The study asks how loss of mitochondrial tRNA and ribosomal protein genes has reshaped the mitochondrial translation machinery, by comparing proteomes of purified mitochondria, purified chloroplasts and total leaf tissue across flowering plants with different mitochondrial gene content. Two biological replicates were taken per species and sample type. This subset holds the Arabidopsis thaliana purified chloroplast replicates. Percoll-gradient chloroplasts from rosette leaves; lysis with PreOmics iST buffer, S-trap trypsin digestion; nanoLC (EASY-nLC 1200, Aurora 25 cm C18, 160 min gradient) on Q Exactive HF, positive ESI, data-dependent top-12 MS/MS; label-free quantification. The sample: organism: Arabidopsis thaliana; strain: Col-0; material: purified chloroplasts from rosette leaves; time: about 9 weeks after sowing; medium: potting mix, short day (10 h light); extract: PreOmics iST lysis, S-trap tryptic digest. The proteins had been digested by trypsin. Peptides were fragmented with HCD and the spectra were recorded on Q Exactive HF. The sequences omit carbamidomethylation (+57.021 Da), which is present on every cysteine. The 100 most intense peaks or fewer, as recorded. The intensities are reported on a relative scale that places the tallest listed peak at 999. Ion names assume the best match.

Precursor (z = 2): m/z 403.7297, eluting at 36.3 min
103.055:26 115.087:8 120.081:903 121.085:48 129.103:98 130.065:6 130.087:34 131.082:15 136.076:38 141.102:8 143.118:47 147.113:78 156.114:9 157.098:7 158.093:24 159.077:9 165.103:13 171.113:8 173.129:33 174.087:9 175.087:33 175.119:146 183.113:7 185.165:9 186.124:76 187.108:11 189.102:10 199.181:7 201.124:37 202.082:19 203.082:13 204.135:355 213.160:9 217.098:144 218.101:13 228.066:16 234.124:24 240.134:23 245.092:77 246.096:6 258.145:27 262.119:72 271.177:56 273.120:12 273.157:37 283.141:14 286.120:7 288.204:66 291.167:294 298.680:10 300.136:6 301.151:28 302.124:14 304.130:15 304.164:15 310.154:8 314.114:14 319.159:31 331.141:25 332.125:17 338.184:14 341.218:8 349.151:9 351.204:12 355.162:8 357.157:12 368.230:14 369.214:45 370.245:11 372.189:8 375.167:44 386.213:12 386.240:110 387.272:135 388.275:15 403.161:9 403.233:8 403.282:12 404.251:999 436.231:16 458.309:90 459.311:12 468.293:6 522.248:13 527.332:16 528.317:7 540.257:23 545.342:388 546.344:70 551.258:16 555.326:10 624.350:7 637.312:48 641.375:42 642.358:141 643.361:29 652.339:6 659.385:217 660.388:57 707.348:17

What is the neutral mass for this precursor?
Applying (m/z − 1.00728) × 2 yields 805.445 Da.

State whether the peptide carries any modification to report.
No.

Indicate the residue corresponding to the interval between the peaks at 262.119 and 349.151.
A difference of 87.032 is observed; it matches serine (S), residue mass 87.032.

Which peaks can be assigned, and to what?
imm F (120.08) | imm F+i (121.09) | internal SA-CO (131.08) | internal AV-CO (143.12) | y1-NH3 (158.09) | internal SA (159.08) | internal AV (171.11) | internal NS-CO (174.09) | y1 (175.12) | internal VL-CO (185.17) | internal NS (202.08) | internal VL (213.16) | a2 (234.12) | internal SAV-H2O (240.13) | b2-NH3 (245.09) | b2-NH3+i (246.10) | internal SAV (258.15) | b2 (262.12) | y2-NH3 (271.18) | internal NSA (273.12) | y2 (288.20) | b3-H2O (331.14) | b3-NH3 (332.13) | b3 (349.15) | y3-NH3 (370.25) | internal NSAV (372.19) | y3 (387.27) | y3+i (388.28) | y4 (458.31) | y4+i (459.31) | y5-H2O (527.33) | y5-NH3 (528.32) | y5 (545.34) | y5+i (546.34) | y6-H2O (641.38) | y6-NH3 (642.36) | y6-NH3+i (643.36) | y6 (659.39) | y6+i (660.39)

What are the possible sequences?
FNSAVLR
Est. probability: 0.99